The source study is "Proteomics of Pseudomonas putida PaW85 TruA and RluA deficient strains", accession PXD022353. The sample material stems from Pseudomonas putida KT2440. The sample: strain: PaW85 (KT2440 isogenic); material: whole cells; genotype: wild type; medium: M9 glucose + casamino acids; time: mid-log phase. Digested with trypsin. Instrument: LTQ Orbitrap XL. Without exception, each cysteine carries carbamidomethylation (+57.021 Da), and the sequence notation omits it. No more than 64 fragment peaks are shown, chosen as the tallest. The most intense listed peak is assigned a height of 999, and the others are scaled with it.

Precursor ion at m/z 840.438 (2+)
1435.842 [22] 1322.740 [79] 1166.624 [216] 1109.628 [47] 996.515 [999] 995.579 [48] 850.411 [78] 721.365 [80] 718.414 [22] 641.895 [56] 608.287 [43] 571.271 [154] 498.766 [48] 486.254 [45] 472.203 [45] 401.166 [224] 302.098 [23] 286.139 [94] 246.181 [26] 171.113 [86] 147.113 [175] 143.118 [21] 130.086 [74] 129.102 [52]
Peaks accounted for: [(147.113, "y1"), (996.515, "y8"), (498.766, "y8^2"), (1166.624, "y10"), (171.113, "b2"), (286.139, "b3"), (401.166, "b4"), (571.271, "b6"), (129.102, "y1-H2O"), (130.086, "y1-NH3"), (143.118, "a2"), (302.098, "internal-ADD"), (608.287, "internal-PHELM"), (721.365, "internal-PHELML")]
Likeliest peptide: VADDLGIPHELMLEK
P(correct): 99%
Lower-ranked matches: none found
Calculated monoisotopic mass: 1678.8600 Da | Explained intensity: 83% | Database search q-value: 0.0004 | Neutral mass: 1678.861 Da | Order not fixed by the main ion series: V1-A2, P8-E14